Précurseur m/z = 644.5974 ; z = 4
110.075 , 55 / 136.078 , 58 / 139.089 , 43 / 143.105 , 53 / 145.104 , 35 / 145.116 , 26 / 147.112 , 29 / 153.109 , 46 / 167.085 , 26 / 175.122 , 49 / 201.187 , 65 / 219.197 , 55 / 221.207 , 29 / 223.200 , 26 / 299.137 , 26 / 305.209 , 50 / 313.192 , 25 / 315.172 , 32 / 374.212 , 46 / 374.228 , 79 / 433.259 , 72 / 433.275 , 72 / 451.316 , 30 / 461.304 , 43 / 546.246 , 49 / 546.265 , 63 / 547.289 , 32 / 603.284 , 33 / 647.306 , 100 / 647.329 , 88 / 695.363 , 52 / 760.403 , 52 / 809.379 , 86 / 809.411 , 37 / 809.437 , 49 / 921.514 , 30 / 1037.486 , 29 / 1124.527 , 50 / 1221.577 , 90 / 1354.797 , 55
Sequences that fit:
1. (itraq8)-QFDNLK(itraq8)PSGGYITGDQAR, probability 99%
Formula: C99[13C]14H179N31[15N]2O35
Precursor error: -1.8 ppm
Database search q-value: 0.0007
Source protein: Intersectin 2 (ITSN2, A0ABI7WXV8)
Protein positions: 63-80
Organism: Felis catus
Order not fixed by the main ion series: F2-D3, L5-K6, G9-Y11, G14-D15, Q16-A17
Fragment matches: imm(Y) (136.078) | y(1) (175.122) | int PSGG (299.137) | y(3) (374.212) | b(1) (433.275) | y(5) (546.265) | y(6) (647.306) | b(3) (695.363) | y(7) (760.403) | b(4) (809.411) | y(10) (1037.486) | y(11) (1124.527) | y(12) (1221.577) | b(6) (1354.797)

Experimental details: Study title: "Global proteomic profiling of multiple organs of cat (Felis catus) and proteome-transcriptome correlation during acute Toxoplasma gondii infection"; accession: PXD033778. Source species: Felis catus. Sample conditions: time: 7 days post-infection. Peptides were produced with trypsin as the protease. The peptides were measured on TripleTOF 5600.